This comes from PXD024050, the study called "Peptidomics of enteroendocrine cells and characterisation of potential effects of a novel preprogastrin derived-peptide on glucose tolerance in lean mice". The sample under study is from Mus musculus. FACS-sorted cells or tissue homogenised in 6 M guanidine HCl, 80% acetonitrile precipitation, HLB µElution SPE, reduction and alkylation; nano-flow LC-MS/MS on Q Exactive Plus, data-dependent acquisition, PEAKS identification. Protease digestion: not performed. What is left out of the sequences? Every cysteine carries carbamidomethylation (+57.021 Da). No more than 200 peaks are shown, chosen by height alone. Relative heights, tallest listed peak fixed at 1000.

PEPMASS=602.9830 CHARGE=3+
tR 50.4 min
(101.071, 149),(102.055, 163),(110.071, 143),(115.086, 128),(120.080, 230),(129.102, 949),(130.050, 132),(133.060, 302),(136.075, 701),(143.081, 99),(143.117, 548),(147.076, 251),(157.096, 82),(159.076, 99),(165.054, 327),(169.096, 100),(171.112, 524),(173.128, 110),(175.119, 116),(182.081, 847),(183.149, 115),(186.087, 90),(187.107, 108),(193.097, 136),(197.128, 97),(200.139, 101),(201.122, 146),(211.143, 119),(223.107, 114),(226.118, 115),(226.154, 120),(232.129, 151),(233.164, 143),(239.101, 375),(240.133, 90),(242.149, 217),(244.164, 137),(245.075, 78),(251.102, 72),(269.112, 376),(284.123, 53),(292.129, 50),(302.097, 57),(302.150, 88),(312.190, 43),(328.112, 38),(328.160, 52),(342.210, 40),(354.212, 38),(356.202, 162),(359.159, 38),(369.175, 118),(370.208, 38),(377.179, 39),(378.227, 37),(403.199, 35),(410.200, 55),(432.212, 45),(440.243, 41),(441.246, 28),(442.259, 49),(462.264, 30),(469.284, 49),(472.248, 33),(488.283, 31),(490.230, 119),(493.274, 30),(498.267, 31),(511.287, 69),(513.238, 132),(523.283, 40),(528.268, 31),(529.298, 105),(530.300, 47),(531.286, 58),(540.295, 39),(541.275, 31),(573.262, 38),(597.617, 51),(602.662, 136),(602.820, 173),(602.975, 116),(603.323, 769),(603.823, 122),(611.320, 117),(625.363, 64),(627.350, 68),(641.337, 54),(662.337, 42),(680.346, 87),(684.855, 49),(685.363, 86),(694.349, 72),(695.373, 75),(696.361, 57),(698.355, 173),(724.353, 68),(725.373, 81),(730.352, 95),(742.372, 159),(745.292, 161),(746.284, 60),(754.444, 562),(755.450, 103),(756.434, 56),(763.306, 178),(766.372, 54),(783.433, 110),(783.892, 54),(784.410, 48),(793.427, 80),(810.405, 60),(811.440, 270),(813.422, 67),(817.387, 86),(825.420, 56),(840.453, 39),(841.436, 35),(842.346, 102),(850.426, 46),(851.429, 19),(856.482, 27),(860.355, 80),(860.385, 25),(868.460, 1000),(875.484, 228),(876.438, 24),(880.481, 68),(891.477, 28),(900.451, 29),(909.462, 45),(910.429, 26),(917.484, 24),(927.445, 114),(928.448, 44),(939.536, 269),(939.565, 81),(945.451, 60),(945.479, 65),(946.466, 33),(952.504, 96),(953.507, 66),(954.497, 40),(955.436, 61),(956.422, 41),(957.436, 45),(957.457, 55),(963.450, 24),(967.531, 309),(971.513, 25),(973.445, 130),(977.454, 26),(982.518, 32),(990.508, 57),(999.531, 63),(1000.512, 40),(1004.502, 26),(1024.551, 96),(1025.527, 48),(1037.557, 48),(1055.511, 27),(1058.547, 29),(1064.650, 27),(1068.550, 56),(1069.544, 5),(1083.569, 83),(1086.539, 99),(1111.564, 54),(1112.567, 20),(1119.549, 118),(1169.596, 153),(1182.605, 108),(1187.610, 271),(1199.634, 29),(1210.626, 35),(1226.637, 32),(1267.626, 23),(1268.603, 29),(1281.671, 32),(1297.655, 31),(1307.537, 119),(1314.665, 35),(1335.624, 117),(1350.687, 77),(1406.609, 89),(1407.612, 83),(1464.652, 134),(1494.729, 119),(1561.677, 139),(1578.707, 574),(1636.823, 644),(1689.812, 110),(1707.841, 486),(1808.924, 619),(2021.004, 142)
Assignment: VAAANIDDKRQVVSASY, probability 0.90
Chemical formula: C77H127N23O27 | Calculated monoisotopic mass: 1805.9272 Da | Error: -0.0 ppm | Cleavages seen: 11 of 16 | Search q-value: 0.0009 | Protein: PDZ and LIM domain protein 3 (Pdlim3, O70209) | Position in protein: 127-143 | Observed mass: 1805.927 Da | Residues the ladder does not order: N5-I6, R10-Q11, V13-A15
Assigned peaks:
imm(Q): 101.071
imm(Y): 136.075
a2: 143.117
b2: 171.112
y1: 182.081
b3: 242.149
y2-H2O: 251.102
y2: 269.112
int. AAAN: 328.160
int. AANI: 370.208
b5-NH3: 410.200
b6-NH3: 523.283
precursor³⁺: 602.975
b12²⁺: 641.337
y15-NH3²⁺: 810.405
b16²⁺: 813.422
y8-H2O: 891.477
y8: 909.462
y9: 1037.557
b11: 1182.605
y11: 1267.626
b12: 1281.671
y13: 1494.729
y15: 1636.823
y16: 1707.841